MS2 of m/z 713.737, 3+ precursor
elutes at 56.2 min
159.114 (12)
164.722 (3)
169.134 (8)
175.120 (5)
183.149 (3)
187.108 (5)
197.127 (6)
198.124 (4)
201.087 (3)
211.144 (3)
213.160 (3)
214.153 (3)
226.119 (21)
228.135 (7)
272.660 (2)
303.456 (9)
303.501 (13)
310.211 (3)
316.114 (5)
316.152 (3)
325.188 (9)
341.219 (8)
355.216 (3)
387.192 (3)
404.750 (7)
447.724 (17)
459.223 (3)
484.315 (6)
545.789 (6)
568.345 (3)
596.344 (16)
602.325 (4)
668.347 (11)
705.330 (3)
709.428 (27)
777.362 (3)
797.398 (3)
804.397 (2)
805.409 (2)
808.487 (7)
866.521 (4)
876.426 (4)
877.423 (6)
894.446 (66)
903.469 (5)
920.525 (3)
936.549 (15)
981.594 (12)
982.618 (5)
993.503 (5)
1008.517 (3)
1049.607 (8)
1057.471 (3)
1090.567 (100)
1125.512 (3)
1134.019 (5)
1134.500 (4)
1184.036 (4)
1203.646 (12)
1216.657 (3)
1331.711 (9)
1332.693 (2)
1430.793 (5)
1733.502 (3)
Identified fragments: 175.120 = y1 +R, 668.347 = y5, 797.398 = y6 +E, 894.446 = y7 +P, 447.724 = y7^2, 993.503 = y8 +V, 1090.567 = y9 +P, 545.789 = y9^2, 1203.646 = y10 +L, 602.325 = y10^2, 1331.711 = y11 +Q, 1430.793 = y12 +V, 226.119 = b2 +PQ, 325.188 = b3 +V, 596.344 = b6 +TGI, 709.428 = b7 +L, 808.487 = b8 +V, 936.549 = b9 +Q, 876.426 = y7-H2O, 877.423 = y7-NH3, 198.124 = a2, 568.345 = a6, 169.134 = internal PV-CO, 183.149 = internal LP-CO, 197.127 = internal PV, 211.144 = internal LP, 213.160 = internal LV, 228.135 = internal QV, 310.211 = internal LPV, 341.219 = internal LVQ
Peptide candidates:
- PQVTGILVQLPVPEHINER, confident
PTMs: none | Calculated mass: 2138.1848 Da | Bonds covered: 12 of 18 | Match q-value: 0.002 | Stretches of unproven order: P1-Q2, T4-I6, H15-E18

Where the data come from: The sample was prepared from Drosophila melanogaster. Conditions of this sample: material: cultured cells; medium: Schneider's Drosophila medium; time: 48 h. Peptides were produced with trypsin as the protease. MS2 spectra: HCD, acquired on Q Exactive HF.